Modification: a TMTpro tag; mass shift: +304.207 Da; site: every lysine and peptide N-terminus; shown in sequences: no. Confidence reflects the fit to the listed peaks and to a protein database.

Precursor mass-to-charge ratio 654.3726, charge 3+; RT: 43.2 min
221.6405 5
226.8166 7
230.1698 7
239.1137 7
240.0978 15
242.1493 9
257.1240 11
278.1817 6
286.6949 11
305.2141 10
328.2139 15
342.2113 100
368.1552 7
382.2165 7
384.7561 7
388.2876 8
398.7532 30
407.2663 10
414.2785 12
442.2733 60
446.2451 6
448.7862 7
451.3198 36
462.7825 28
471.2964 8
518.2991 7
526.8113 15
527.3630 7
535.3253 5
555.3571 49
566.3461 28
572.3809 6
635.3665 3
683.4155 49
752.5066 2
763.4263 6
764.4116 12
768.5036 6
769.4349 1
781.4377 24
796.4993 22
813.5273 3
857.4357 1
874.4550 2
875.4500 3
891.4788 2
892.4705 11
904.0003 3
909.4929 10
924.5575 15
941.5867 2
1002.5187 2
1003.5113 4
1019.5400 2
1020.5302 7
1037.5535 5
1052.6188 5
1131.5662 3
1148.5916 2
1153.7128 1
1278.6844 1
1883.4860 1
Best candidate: HLQLQQQQSDK
Chance of being right: 0.99
Could also be: -
PTMs: only the fixed ones
Bonds covered: 9 of 10
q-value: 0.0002
Neutral mass: 1960.096 Da
Residues whose order the peaks leave open: Q8-S9
Fragment assignments:
342.2113  b(3)(2+)
442.2733  b(1)
555.3571  b(2)
683.4155  b(3)
451.3198  y(1)
398.7532  b(4)(2+)
566.3461  y(2)
462.7825  b(5)(2+)
781.4377  y(4)
796.4993  b(4)
526.8113  b(6)(2+)
924.5575  b(5)
764.4116  y(4)-17
414.2785  a(1)
892.4705  y(5)-17
257.1240  internal-QQ
909.4929  y(5)
305.2141  whole tag
242.1493  internal-LQ
518.2991  b(6)-17(2+)
527.3630  a(2)
382.2165  y(4)-18(2+)
1020.5302  y(6)-17
763.4263  y(4)-18
768.5036  a(4)
446.2451  y(5)-18(2+)
278.1817  b(2)(2+)
1037.5535  y(6)
221.6405  b(1)(2+)
1052.6188  b(6)
635.3665  y(3)-18
891.4788  y(5)-18
1019.5400  y(6)-18
1148.5916  y(7)-17
1278.6844  y(8)

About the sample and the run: The enzyme used for digestion was trypsin. The instrument was Orbitrap Fusion Lumos.